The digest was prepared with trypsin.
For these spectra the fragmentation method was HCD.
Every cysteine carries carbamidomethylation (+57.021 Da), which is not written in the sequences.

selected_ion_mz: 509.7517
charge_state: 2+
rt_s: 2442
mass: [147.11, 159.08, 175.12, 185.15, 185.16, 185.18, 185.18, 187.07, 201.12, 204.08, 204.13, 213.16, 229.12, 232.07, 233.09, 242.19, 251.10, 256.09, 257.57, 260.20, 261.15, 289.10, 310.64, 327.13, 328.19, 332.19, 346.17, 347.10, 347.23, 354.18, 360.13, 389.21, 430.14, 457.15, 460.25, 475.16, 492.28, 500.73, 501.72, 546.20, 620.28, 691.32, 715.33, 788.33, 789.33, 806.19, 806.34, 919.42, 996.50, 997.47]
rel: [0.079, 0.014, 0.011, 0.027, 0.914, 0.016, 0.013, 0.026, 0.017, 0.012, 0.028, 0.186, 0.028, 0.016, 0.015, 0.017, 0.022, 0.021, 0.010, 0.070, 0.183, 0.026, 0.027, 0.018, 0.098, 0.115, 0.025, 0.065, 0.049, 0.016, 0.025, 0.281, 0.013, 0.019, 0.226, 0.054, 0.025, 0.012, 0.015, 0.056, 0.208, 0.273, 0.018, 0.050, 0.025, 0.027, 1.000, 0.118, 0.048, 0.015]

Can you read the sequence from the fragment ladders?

Since the precursor at m/z 509.7517 has charge 2+, its neutral mass is 1017.489 Da.

The y series is read from the C-terminus and starts from water plus a proton (19.018):
y1 147.11: +128.09 = K
y2 204.13: +57.02 = G
y3 261.15: +57.02 = G
y4 332.19: +71.04 = A
y5 389.21: +57.02 = G
y6 460.25: +71.04 = A
y7 620.28: +160.03 = C(+57.02)
y8 691.32: +71.04 = A
y9 806.34: +115.02 = D
y10 919.42: +113.08 = L/I
Between the last y ion and the whole peptide (MH+): 99.08 = V

The b series goes from the N-terminus, and its starting value is a proton (1.007):
b2 213.16: +212.15 = perhaps L/I + V (order unknown)
b3 328.19: +115.03 = D

The match is the peptide VIDACAGAGGK. Its calculated mass is 1017.491 Da. These steps cannot tell L from I.

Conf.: 0.99
Marked peaks: y1 at 147.11 | y2 at 204.13 | y3 at 261.15 | y4 at 332.19 | y5 at 389.21 | y6 at 460.25 | y7 at 620.28 | y7++ at 310.64 | y8 at 691.32 | y9 at 806.34 | y10 at 919.42 | b2 at 213.16 | b3 at 328.19 | y9-H2O at 788.33 | a2 at 185.16 | int DA-CO at 159.08 | int DA at 187.07 | int ID-CO at 201.12 | int AC-CO at 204.08 | int ID at 229.12 | int AC at 232.07 | int CAG at 289.10 | int DAC at 347.10 | int ACAG at 360.13